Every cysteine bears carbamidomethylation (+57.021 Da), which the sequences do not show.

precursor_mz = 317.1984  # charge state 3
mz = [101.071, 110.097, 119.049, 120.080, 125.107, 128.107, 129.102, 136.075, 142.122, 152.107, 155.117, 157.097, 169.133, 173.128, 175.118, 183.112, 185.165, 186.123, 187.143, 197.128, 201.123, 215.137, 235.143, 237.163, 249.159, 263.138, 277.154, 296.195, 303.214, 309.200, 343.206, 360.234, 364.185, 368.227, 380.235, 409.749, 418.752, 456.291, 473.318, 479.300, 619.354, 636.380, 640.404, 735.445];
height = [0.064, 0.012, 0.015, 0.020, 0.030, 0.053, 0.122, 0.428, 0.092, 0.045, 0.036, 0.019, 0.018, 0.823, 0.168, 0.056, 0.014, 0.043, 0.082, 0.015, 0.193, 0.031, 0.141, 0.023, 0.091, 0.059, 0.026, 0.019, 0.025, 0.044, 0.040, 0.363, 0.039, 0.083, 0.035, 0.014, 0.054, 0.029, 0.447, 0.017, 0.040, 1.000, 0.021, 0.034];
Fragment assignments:
- 636.380: y5
- 173.128: int(TV-CO)
- 473.318: y4
- 136.075: imm(Y)
- 360.234: y3
- 201.123: int(TV)
- 175.118: y1
- 235.143: int(VY-CO)
- 249.159: int(YL-CO)
- 368.227: y6^2+
- 187.143: a2
- 263.138: int(VY)
- 183.112: int(TV-H2O)
- 418.752: y7^2+
- 186.123: int(GK)
- 619.354: y5-NH3
- 343.206: y3-NH3
- 364.185: int(TVY)
- 735.445: y6
- 215.137: b2
- 456.291: y4-NH3
- 277.154: int(YL)
- 303.214: y2
- 237.163: y4^2+
- 296.195: b3-H2O
- 197.128: b2-H2O
- 409.749: y7-H2O^2+
Possible peptides:
* LTVYLGKR - 0.99
Modifications: none
Formula: C44H76N12O11
Calculated monoisotopic mass: 948.5757 Da
Intensity explained: 87%
Bond coverage: 7 of 7
Neutral mass: 948.573 Da

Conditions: The sample analysed here came from Homo sapiens. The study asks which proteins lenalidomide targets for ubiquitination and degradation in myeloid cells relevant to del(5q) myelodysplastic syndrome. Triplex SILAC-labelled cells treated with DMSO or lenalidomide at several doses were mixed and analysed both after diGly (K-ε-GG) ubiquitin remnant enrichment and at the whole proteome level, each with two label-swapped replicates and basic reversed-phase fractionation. The sample: extract: whole proteome; method: triplex SILAC (light/medium/heavy), basic reversed-phase fractionation, Q Exactive; silac mix: light lenalidomide 1 uM, medium lenalidomide 10 uM, heavy DMSO; fraction: 14. Cleavage enzyme: trypsin. Fragmentation mode: HCD.